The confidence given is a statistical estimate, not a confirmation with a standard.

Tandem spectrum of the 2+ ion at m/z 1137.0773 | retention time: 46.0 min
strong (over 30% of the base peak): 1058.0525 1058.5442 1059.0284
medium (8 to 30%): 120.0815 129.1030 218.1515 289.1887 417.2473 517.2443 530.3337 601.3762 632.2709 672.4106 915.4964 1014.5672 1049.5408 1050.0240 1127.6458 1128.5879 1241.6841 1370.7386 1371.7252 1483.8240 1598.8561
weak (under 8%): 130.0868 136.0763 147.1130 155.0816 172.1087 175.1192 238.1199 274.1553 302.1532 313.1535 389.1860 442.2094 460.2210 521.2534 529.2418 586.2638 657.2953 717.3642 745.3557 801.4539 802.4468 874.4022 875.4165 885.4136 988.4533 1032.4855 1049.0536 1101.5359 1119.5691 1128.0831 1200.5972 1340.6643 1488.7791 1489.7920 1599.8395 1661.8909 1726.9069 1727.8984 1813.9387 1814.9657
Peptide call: GTPGFSGADLENLVNEAALQAAK - 99%
Modifications: none; Molecular formula: C98H157N27O35; Precursor mass error: +2.9 ppm; Share of listed intensity explained: 58%; Protein: ATP-dependent zinc metalloprotease FtsH (ftsH, Q72CK5); Protein positions: 353-375; Taxon: Nitratidesulfovibrio vulgaris; Observed mass: 2272.140 Da
Annotation:
1058.05: y21++
915.50: y9
1014.57: y10
1241.68: y12
417.25: y4
1370.74: y13
289.19: y3
672.41: y7
530.33: y5
1049.54: y21-NH3++
601.38: y6
129.10: y1-H2O
1127.65: y11
120.08: immonium F
1483.82: y14
517.24: internal-PGFSGA
1598.86: y15
218.15: y2
529.24: b6-H2O
389.19: internal-PGFS
1727.90: y17 isotope
302.15: internal-PGF
442.21: b5-H2O
801.45: y8
155.08: internal-PG
657.30: b8-H2O
1049.05: y21-H2O++
1726.91: y17
1813.94: y18
460.22: b5
885.41: b10-H2O
147.11: y1
313.15: b4
1032.49: b11
130.09: y1-NH3
1128.08: prec-H2O++
1340.66: b14-H2O
586.26: b7-H2O
238.12: b3-H2O

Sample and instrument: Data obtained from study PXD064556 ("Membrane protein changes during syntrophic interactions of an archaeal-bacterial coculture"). Organisms in this study: Nitratidesulfovibrio vulgaris str. Hildenborough and Methanococcus maripaludis S2. Conditions of this sample: material: whole cells; medium: CCMA medium, anaerobic, 37 °C; time: stationary phase. The proteins had been digested by trypsin. Note that the data were acquired on Orbitrap Exploris 480 with HCD fragmentation.